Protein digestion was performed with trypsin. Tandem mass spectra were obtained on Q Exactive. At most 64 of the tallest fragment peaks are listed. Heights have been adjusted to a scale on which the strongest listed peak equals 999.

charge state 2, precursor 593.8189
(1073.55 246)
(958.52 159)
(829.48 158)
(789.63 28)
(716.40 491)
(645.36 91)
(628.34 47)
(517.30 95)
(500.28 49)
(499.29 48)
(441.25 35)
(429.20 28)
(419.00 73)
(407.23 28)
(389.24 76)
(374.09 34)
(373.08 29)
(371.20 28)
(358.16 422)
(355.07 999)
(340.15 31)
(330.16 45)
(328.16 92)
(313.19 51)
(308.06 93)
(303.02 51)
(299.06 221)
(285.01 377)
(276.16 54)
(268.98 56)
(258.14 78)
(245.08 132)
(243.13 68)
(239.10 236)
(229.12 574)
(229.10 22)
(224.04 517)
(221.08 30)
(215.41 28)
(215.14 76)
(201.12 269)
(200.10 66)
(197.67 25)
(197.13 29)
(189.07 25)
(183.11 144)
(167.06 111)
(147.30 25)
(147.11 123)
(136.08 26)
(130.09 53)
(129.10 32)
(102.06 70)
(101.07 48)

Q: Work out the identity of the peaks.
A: y1 (147.11); y2 (276.16); y3 (389.24); y4 (517.30); y5 (645.36); y6 (716.40); y7 (829.48); y8 (958.52); y9 (1073.55); b2 (229.12); b3 (358.16); y1-H2O (129.10); y1-NH3 (130.09); y2-H2O (258.14); y4-H2O (499.29); y5-NH3 (628.34); b3-H2O (340.15); a2 (201.12); a3 (330.16); AQ internal (200.10); EI-CO internal (215.14); EI internal (243.13); DE internal (245.08); IAQ internal (313.19); AQQ internal (328.16); QIE internal (371.20); IAQQ internal (441.25); imm. Q (101.07); imm. E (102.06)

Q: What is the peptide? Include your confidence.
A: LDEIAQQIEK
Assignment confidence: 99%

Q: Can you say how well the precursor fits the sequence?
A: Theory gives m/z 593.8193; the error is then -0.7 ppm.

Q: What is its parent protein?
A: Heme-based aerotactic transducer HemAT (hemAT, O07621), residues 279 to 288.

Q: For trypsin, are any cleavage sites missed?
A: The peptide contains none.

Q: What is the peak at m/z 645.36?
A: The ion observed at m/z 645.36 is y5. It represents the last 5 residues (QQIEK), charge 1+.